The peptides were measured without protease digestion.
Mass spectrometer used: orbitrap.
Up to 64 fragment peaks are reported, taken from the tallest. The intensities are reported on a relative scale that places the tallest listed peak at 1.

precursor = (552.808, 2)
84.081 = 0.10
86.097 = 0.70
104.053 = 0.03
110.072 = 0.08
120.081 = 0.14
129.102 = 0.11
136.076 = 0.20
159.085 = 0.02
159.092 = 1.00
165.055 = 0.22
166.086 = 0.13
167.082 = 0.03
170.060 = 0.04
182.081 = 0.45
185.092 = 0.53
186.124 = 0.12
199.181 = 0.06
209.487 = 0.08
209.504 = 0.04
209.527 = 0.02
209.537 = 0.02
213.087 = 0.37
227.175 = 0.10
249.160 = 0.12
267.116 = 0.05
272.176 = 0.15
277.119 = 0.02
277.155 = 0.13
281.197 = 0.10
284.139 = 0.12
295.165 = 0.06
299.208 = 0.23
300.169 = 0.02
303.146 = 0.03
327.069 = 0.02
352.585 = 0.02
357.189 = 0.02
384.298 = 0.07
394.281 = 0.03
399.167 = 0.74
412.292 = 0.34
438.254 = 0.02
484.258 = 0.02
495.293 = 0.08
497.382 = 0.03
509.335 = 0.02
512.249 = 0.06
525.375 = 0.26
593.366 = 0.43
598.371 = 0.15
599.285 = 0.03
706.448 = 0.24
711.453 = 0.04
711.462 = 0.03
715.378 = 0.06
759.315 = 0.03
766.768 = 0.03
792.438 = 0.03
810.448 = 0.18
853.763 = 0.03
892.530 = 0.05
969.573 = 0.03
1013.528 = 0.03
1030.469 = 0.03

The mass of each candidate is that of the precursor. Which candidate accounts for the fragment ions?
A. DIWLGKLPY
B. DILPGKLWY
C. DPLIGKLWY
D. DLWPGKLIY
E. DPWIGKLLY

The answer is E.

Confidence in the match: firm, 99%
Annotation: 182.081 -> y(1)+ | 295.165 -> y(2)+ | 593.366 -> y(5)+ | 706.448 -> y(6)+ | 892.530 -> y(7)+ | 495.293 -> y(8)++ | 213.087 -> b(2)+ | 399.167 -> b(3)+ | 512.249 -> b(4)+ | 810.448 -> b(7)+ | 277.155 -> y(2)-H2O+ | 438.254 -> y(7)-NH3++ | 792.438 -> b(7)-H2O+ | 185.092 -> a(2)+ | 484.258 -> a(4)+ | 186.124 -> internal GK | 199.181 -> internal LL-CO | 227.175 -> internal LL | 272.176 -> internal WI-CO | 284.139 -> internal PW | 299.208 -> internal IGK | 300.169 -> internal WI | 357.189 -> internal WIG | 412.292 -> internal IGKL | 84.081 -> Imm-K-NH3 | 86.097 -> Imm-L/I | 136.076 -> Imm-Y | 159.092 -> Imm-W